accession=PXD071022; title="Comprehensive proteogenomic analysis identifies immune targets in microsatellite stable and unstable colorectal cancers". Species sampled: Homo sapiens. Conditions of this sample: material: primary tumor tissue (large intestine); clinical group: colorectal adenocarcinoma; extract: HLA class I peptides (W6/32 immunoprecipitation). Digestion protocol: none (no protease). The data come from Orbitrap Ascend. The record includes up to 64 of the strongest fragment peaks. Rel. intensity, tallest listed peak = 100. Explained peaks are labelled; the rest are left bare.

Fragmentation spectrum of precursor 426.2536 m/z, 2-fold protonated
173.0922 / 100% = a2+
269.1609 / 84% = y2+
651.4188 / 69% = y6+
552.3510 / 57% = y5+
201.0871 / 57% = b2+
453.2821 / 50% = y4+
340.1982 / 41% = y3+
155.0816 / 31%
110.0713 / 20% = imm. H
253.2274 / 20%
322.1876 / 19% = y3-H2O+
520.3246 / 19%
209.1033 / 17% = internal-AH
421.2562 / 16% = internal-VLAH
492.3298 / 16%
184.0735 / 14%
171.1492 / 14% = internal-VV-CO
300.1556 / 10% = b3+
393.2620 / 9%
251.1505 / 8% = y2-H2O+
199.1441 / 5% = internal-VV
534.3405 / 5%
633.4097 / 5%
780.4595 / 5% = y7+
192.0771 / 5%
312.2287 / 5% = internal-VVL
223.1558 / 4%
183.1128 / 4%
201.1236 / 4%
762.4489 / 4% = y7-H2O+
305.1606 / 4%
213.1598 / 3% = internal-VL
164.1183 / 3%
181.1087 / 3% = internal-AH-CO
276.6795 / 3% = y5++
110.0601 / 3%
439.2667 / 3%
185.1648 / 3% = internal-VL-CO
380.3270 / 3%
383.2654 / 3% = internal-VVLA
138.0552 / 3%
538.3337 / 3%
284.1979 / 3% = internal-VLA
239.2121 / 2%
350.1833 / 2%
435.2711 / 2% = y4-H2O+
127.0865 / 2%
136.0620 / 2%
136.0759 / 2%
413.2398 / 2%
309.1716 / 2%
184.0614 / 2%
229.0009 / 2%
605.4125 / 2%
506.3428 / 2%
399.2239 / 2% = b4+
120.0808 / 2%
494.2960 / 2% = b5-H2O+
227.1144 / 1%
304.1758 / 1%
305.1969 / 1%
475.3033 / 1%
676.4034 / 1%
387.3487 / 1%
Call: AEVVLAHL
ID confidence: 0.99
Precursor mass error: +1.6 ppm
Explained intensity: 76%
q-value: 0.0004
Precursor neutral mass: 850.493 Da